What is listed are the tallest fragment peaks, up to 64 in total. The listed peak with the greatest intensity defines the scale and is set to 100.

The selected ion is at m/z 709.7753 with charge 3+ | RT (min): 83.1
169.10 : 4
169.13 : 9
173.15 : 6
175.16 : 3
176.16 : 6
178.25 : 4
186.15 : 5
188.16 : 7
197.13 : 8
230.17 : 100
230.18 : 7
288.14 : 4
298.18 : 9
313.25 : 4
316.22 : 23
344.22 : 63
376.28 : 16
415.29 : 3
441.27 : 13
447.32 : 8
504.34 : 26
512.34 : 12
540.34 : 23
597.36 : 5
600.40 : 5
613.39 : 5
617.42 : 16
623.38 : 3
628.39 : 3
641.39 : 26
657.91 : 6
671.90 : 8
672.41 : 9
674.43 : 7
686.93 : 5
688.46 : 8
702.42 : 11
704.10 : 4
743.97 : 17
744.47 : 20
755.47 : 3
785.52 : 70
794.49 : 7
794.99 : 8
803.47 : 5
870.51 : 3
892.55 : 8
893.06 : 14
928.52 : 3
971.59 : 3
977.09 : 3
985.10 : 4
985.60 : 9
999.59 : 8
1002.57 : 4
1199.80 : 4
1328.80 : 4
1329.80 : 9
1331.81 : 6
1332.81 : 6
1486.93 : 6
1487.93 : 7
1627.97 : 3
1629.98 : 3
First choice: (+229.16)-NPVTPW(+3.99)GK(+229.16)PALGAK(+229.16) (fairly confident)
Modified residues: a TMT 6/10/11-plex tag on the N-terminus, oxidation to kynurenine on W6, a TMT 6/10/11-plex tag on K8 and a TMT 6/10/11-plex tag on K14 | Calculated monoisotopic mass: 2126.2820 Da | Matched intensity: 81% | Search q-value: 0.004 | From protein: Large ribosomal subunit protein uL2 (rplB, B8G1W9) | Neutral mass: 2126.304 Da | Stretches of unproven order: P5-W6, G7-K8
Annotation: 230.17 [whole tag] | 785.52 [y6] | 344.22 [b1] | 504.34 [y3] | 641.39 [b4] | 316.22 [a1] | 540.34 [b3] | 744.47 [y10^2+ M+1] | 743.97 [y10^2+] | 376.28 [y1] | 617.42 [y4] | 893.06 [y13^2+ M+1] | 441.27 [b2] | 512.34 [a3] | 702.42 [int(PW(+3.99)GK(+229.16))] | 169.13 [int(PV-28)] | 298.18 [int(PVT)] | 672.41 [b8^2+ M+1] | 688.46 [y5] | 671.90 [b8^2+] | 794.99 [y11^2+ M+1] | 197.13 [int(PV)] | 447.32 [y2] | 892.55 [y13^2+] | 794.49 [y11^2+] | 1487.93 [y10 M+1] | 1486.93 [y10] | 686.93 [y9-17^2+] | 613.39 [a4] | 600.40 [y8^2+] | 1199.80 [y8] | 169.10 [int(PA)] | 288.14 [int(PW(+3.99))] | 704.10 [prec-17^3+] | 870.51 [int(PW(+3.99)GK(+229.16)PA)] | 623.38 [b4-18] | 415.29 [int(GK(+229.16))] | 928.52 [b6]

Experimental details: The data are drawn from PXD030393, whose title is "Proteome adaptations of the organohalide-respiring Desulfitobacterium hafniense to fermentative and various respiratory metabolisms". The sample was obtained from Desulfitobacterium hafniense DCB-2. Conditions of this sample: strain: DCB-2; material: cells; extract: OFF-Gel peptide fraction; fraction: 12. Digestion of the proteins employed trypsin. The instrument in this experiment was Orbitrap Fusion Lumos; ions were fragmented by HCD.